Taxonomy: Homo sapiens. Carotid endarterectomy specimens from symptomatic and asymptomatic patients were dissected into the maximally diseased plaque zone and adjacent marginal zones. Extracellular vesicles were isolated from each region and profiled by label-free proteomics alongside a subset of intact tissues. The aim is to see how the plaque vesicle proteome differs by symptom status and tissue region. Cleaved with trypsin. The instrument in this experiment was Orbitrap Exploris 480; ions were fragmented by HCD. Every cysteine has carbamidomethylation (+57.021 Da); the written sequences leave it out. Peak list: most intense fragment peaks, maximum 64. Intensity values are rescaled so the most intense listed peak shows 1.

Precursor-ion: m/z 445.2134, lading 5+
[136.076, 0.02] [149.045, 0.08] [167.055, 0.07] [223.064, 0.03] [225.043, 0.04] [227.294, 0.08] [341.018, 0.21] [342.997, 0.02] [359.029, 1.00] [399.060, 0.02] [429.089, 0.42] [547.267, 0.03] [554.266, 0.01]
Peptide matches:
1) YGNQVSEHTLGTVHTHSAHF (0.40)
Measured neutral mass: 2221.031 Da
Labelled peaks: imm. Y at 136.076, y10++ at 547.267, y15+++ at 554.266